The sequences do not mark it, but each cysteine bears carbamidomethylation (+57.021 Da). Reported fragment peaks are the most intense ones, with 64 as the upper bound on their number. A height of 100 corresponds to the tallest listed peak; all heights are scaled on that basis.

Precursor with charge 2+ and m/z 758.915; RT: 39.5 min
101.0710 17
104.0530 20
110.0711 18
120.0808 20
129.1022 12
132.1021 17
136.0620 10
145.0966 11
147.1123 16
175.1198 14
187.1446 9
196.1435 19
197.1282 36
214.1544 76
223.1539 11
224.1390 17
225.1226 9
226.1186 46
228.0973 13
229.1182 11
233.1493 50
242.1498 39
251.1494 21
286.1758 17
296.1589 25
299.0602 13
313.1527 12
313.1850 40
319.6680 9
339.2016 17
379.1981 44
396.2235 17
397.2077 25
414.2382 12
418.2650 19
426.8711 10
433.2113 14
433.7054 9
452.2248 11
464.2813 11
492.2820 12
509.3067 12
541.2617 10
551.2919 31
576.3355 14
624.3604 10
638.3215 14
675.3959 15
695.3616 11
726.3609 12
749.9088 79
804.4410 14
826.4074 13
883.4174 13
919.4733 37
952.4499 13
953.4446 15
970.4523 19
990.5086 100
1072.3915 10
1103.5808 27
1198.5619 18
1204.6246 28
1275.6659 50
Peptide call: QLATLADEVSASLAK
Confidence: 0.99
Modified residues: none
Monoisotopic mass: 1515.8144 Da
Backbone bonds with an ion: 10 of 14
Protein match: Microtubule-associated protein tau (MAPT, P10636)
Species: Homo sapiens
Observed mass: 1515.815 Da
Specificity: one end was not made by the enzyme
Order not fixed by the main ion series: Q1-L2, S10-A11, S12-A14
Peak assignments:
| m/z | ion |
|---|---|
| 101.07 | a_1 |
| 129.10 | y_1-H2O |
| 147.11 | y_1 |
| 214.15 | a_2 |
| 224.14 | b_2-H2O |
| 225.12 | b_2-NH3 |
| 229.12 | internal EV |
| 242.15 | b_2 |
| 286.18 | internal LAT |
| 296.16 | b_3-NH3 |
| 313.19 | b_3 |
| 396.22 | b_4-H2O |
| 397.21 | b_4-NH3 |
| 414.24 | b_4 |
| 418.27 | y_4 |
| 509.31 | b_5-H2O |
| 576.34 | y_6 |
| 675.40 | y_7 |
| 695.36 | b_7-H2O |
| 749.91 | parent-H2O++ |
| 804.44 | y_8 |
| 919.47 | y_9 |
| 990.51 | y_10 |
| 1103.58 | y_11 |
| 1204.62 | y_12 |
| 1275.67 | y_13 |

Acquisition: The sample was sourced from Homo sapiens. Recorded for this sample: material: recombinant tau 0N4R protein; genotype: wild type tau; treatment: PKA then SAPK4 phosphorylation. Protease: trypsin. What were the spectra measured on? Q Exactive.